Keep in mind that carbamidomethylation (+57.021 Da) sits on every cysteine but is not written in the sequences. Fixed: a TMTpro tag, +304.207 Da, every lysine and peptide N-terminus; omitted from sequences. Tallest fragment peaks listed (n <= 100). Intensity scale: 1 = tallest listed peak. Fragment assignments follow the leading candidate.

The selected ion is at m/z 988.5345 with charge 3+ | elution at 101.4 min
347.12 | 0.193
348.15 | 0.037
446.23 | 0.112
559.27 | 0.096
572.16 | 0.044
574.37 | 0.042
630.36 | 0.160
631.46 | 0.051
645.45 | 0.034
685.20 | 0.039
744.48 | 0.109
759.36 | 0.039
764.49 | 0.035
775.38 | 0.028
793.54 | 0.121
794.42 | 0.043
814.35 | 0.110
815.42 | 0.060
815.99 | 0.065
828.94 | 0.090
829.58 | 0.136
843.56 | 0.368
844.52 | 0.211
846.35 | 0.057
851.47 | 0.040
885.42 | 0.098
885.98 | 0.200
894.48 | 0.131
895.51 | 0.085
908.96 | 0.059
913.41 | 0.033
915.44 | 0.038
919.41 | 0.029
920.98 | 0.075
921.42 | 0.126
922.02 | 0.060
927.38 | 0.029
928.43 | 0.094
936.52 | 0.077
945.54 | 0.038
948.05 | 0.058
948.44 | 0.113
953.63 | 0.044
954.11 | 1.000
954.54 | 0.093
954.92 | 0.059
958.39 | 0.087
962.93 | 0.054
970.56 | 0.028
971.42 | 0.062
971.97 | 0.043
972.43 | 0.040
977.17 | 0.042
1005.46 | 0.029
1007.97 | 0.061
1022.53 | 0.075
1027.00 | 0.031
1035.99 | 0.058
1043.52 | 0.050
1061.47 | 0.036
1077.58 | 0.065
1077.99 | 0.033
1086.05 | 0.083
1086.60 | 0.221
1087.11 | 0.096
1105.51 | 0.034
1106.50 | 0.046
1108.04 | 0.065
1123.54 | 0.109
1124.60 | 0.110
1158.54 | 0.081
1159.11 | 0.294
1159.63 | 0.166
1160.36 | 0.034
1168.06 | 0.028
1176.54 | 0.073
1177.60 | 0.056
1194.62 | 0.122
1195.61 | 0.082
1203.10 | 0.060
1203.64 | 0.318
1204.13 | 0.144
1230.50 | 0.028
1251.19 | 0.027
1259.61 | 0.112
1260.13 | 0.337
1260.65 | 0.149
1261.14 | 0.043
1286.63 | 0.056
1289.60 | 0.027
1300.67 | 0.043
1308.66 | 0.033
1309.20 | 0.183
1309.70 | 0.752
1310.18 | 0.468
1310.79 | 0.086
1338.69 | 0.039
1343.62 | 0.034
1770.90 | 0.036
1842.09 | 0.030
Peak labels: y3+ +GDR = 347.12 | y4+ +V = 446.23 | y5+ +L = 559.27 | y6+ +A = 630.36 | y7+ +Y = 793.54 | y8+ +T = 894.48 | y9+ +Q = 1022.53 | y10+ +T = 1123.54 | y11+ +A = 1194.62 | b3+ +VAV = 574.37 | b4+ +A = 645.45 | b5+ +V = 744.48 | b6+ +V = 843.56 | b12++ = 764.49 | b13++ +E = 828.94 | b14++ +I = 885.98 | b15++ +A = 921.42 | b18++ +TQT = 1086.05 | b20++ +YA = 1203.64 | b21++ +L = 1260.13 | b22++ +V = 1309.70 | y9-NH3+ = 1005.46 | y10-H2O+ = 1105.51 | y11-H2O+ = 1176.54 | b19-H2O++ = 1158.54 | y6+ 13C = 631.46 | y7+ 13C = 794.42 | b6+ 13C = 844.52 | y8+ 13C = 895.51
Hits:
1. VAVAVVPTDEELEIATQTYALVGDR | 0.99
Modifications: only the fixed ones; Elemental formula: C125[13C]7H216N30[15N]2O44; Calculated monoisotopic mass: 2962.5824 Da; Precursor error: -0.2 ppm; Share of listed intensity explained: 41%; Protein match: Acetate kinase (ackA, A0A291QG80); Precursor neutral mass: 2962.582 Da; Stretches of unproven order: V1-V3, P7-L12, G23-R25

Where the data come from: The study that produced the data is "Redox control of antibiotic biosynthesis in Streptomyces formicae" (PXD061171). Material from Streptomyces formicae was analysed. Conditions of this sample: material: whole-cell biomass; medium: SFM agar; time: 5 days growth. Enzyme used for proteolysis: trypsin. The instrument in this experiment was Orbitrap Eclipse; ions were fragmented by CID. Fragment m/z values are accurate only to about 0.5.